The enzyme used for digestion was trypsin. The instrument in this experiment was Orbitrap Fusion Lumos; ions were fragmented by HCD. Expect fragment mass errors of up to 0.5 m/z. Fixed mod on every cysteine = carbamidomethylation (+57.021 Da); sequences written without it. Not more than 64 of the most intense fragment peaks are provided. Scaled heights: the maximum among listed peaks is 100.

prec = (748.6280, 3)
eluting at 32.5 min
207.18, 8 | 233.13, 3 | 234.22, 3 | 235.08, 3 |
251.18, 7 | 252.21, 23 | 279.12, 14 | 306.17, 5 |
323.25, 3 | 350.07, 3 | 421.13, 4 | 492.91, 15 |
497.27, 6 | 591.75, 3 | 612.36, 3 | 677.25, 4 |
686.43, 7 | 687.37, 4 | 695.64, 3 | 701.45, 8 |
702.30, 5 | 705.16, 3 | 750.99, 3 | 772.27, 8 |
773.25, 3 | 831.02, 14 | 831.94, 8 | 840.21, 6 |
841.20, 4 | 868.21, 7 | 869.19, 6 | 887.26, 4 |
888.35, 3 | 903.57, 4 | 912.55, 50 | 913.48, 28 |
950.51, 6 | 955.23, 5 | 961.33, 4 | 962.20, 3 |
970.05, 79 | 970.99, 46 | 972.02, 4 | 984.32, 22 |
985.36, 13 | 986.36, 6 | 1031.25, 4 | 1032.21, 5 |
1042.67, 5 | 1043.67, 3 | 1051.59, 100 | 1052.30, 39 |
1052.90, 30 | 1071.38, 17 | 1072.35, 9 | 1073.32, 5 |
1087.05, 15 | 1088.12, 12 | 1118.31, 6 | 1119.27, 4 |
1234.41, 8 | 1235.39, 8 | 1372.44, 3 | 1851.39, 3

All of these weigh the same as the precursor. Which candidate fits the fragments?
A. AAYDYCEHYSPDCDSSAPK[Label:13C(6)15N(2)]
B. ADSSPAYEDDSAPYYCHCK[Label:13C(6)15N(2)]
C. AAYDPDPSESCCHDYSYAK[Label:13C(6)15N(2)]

A = AAYDYCEHYSPDCDSSAPK[Label:13C(6)15N(2)]. Matched b and y ion counts: 20 for A, 5 for B and 6 for C.

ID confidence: 0.99
Peak identities:
- 252.21: y2+
- 323.25: y3+
- 421.13: b4+
- 492.91: y9++
- 497.27: y5+
- 612.36: y6+
- 677.25: y12-H2O++
- 686.43: y12++
- 701.45: y17+++
- 750.99: y13++
- 772.27: y7+
- 773.25: y7+ iso1
- 831.02: y14++
- 887.26: y8+
- 912.55: y15++
- 970.05: y16++
- 984.32: y9+
- 985.36: y9+ iso1
- 1051.59: y17++
- 1071.38: y10+
- 1072.35: y10+ iso1
- 1087.05: y18++
- 1234.41: y11+